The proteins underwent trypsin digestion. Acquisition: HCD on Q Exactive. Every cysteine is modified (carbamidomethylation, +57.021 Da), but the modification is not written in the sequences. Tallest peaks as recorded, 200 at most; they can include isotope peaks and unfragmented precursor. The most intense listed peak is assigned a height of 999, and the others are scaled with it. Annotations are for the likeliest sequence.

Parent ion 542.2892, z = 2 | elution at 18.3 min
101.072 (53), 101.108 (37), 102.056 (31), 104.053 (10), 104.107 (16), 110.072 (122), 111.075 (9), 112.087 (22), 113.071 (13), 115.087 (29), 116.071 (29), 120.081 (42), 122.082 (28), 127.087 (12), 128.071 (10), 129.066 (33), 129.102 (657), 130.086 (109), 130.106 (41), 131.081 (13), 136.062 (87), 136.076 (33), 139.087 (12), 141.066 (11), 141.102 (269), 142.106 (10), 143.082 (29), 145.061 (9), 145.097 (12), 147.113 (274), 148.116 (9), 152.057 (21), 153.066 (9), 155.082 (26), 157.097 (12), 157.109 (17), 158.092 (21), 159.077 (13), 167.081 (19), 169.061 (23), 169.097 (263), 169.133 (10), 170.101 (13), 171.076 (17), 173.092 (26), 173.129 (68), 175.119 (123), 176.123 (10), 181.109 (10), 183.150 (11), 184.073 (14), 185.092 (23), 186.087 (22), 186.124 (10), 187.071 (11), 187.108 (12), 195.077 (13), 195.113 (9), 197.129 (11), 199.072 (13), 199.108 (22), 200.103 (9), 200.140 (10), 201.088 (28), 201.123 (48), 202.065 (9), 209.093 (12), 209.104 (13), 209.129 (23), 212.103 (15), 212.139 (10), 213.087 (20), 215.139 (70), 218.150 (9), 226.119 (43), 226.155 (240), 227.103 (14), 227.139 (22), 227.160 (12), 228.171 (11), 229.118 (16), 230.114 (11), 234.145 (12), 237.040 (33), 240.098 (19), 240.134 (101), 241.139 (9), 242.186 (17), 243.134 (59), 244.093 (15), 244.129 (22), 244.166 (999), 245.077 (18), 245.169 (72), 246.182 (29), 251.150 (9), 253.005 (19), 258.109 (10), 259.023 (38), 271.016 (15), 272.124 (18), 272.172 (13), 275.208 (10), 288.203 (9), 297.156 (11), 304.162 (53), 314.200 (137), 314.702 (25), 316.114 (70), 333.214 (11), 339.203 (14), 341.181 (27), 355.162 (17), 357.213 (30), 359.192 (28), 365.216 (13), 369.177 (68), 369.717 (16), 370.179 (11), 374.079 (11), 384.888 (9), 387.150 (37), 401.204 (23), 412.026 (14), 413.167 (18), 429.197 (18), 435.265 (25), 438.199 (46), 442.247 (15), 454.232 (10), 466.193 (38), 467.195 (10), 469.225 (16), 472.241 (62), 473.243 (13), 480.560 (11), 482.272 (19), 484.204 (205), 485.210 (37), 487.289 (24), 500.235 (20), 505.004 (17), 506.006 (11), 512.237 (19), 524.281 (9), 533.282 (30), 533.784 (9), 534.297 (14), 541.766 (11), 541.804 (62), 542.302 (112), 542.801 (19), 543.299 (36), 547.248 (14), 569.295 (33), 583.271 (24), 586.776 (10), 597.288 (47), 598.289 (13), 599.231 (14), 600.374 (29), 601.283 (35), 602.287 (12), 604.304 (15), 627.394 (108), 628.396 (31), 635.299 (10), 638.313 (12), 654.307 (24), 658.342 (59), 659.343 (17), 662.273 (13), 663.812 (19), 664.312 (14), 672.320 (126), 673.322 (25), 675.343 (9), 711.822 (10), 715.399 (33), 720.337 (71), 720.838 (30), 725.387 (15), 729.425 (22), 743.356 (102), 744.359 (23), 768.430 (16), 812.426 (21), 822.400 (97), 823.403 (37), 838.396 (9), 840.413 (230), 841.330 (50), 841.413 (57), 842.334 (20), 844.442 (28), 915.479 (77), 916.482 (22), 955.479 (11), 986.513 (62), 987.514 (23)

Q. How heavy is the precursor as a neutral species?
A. The calculation (m/z − 1.00728) × 2 returns 1082.564 Da.

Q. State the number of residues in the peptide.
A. A total of 10 residues.

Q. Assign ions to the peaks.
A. 101.108 (imm(K)) | 102.056 (imm(E)) | 115.087 (int. AA-CO) | 129.102 (y1-H2O) | 130.086 (y1-NH3) | 130.106 (y1-H2O 13C) | 141.102 (a2) | 142.106 (a2 13C) | 143.082 (int. AA) | 147.113 (y1) | 148.116 (y1 13C) | 169.097 (b2) | 170.101 (b2 13C) | 173.092 (int. AE-CO) | 185.092 (int. DP-CO) | 201.088 (int. AE) | 201.123 (int. DI-CO) | 212.139 (a3) | 213.087 (int. DP) | 226.155 (y2-H2O) | 227.139 (y2-NH3) | 227.160 (y2-H2O 13C) | 229.118 (int. DI) | 240.134 (b3) | 241.139 (b3 13C) | 242.186 (int. IK) | 244.129 (int. KD) | 244.166 (y2) | 245.077 (int. ED) | 245.169 (y2 13C) | 272.124 (int. AAE) | 316.114 (int. AED) | 341.181 (y3-H2O) | 357.213 (int. DIK) | 359.192 (y3) | 369.177 (b4) | 370.179 (b4 13C) | 387.150 (int. AAED) | 429.197 (int. AEDI) | 466.193 (b5-H2O) | 467.195 (b5-H2O 13C) | 472.241 (int. DIKD) | 473.243 (int. DIKD 13C) | 484.204 (b5) | 485.210 (b5 13C) | 487.289 (y4) | 533.282 (precursor-H2O++) | 533.784 (precursor-H2O++ 13C) | 569.295 (a6) | 597.288 (b6) | 598.289 (b6 13C) | 600.374 (y5) | 715.399 (y6) | 725.387 (b7) | 822.400 (b8-H2O) | 823.403 (b8-H2O 13C) | 840.413 (b8) | 841.413 (b8 13C) | 844.442 (y7) | 915.479 (y8) | 916.482 (y8 13C) | 986.513 (y9) | 987.514 (y9 13C)

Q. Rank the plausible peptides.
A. PAAEDIKDPK
Confidence: very strong, 99%